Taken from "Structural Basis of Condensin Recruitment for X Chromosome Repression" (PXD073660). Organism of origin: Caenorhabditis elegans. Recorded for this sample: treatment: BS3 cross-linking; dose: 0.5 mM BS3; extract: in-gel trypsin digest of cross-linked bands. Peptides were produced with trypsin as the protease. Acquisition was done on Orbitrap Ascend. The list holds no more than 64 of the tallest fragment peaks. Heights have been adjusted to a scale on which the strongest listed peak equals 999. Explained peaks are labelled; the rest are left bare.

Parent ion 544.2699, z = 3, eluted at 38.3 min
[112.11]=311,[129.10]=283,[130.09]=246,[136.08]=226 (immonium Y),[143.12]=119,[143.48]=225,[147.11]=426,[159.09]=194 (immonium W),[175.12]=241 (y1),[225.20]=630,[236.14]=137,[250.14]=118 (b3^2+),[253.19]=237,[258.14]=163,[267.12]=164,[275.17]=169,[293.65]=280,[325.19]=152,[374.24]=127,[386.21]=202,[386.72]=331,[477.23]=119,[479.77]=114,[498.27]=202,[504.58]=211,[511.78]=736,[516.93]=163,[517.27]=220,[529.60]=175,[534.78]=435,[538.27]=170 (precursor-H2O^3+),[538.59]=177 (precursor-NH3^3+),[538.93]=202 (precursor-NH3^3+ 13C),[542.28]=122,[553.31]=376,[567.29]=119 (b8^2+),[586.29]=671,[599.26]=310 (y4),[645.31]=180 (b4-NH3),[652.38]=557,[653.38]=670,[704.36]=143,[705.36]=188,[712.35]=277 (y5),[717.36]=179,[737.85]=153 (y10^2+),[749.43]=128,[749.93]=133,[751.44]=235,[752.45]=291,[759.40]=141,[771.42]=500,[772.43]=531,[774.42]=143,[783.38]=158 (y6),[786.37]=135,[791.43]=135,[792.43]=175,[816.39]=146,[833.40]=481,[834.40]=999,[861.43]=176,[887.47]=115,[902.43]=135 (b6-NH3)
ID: RRE[+57.0215]YWALTYC[+57.0215]R [doubtful, 30%]